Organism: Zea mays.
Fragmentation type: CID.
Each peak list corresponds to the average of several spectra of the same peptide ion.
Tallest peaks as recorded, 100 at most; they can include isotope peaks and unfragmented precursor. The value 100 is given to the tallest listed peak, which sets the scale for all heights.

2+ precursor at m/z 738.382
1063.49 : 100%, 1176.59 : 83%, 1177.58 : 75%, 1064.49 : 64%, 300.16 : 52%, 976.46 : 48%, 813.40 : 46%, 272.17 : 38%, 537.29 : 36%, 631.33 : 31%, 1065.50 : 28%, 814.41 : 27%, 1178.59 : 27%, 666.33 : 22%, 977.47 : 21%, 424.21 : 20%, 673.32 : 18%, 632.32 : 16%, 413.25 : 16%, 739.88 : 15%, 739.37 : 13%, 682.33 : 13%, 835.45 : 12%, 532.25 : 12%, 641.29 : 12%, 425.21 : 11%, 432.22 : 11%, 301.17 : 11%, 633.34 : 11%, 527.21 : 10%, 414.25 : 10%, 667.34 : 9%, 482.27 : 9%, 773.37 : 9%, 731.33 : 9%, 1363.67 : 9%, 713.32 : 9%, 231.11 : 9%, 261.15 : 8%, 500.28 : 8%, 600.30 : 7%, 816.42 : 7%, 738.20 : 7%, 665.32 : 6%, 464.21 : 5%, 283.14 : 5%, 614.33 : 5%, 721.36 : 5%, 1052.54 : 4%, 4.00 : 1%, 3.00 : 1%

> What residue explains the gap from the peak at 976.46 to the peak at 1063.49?
Gap of 87.03 observed, consistent with residue mass 87.03 for serine (S).

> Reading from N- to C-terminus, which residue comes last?
Lysine, i.e. K.

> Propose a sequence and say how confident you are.
LWLSYFEIYGGK
P(correct): 99%

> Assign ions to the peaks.
y3: 261.15
y4: 424.21
y5: 537.29
y6: 666.33
y7: 813.40
y8: 976.46
y9: 1063.49
y9(2+): 532.25
y10: 1176.59
b2: 300.16
b3: 413.25
b4: 500.28
b8: 1052.54
y11-17(2+): 673.32
b4-18: 482.27
a2: 272.17
SYFE internal: 527.21
b2 M+1: 301.17
y4 M+1: 425.21
y6 M+1: 667.34
y7 M+1: 814.41
y8 M+1: 977.47
y9 M+1: 1064.49
y9 M+2: 1065.50
y10 M+1: 1177.58
y10 M+2: 1178.59

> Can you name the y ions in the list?
y3, y4, y5, y6, y7, y8, y9 and y10.

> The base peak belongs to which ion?
Peak m/z 1063.49 -> y9: the last 9 residues (SYFEIYGGK), charge 1+.

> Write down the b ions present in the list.
b2, b3, b4 and b8.

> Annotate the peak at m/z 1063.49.
It is y9 at m/z 1063.49: the last 9 residues (SYFEIYGGK), charge 1+.